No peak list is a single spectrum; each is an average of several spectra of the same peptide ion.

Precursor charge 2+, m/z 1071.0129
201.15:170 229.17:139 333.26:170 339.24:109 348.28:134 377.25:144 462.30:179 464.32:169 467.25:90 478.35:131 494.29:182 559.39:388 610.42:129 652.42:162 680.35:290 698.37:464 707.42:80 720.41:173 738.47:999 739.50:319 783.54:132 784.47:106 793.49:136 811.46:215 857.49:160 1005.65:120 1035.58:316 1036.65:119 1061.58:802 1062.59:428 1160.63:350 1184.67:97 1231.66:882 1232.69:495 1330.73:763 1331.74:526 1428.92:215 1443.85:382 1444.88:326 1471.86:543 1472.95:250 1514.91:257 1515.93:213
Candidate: N[Deamidated]GGFSYAIVAVGEHPYTETK
Match probability: 99%
Elemental formula: C97H141N23O32
Matched intensity: 68%
Bonds covered: 9 of 19
Order not shown by the fragments: N1-S5, G12-H14, P15-Y16, T17-K20
Marked peaks: 377.25 b4 or y3, 464.32 b5, 478.35 y4, 610.42 b6-NH3, 680.35 b7-H2O, 698.37 b7, 720.41 y6-H2O, 738.47 y6, 739.50 y6 isotope, 783.54 a8, 793.49 b8-H2O, 811.46 b8, 857.49 y7-H2O, 1061.58 y9, 1160.63 y10, 1231.66 y11, 1232.69 y11 isotope, 1330.73 y12, 1331.74 y12 isotope, 1443.85 y13, 1444.88 y13 isotope, 1514.91 y14, 1515.93 y14 isotope

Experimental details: Origin (species): Zea mays. Method used for fragmentation: HCD. Fragments were measured at unit resolution, so match them within 0.5 m/z.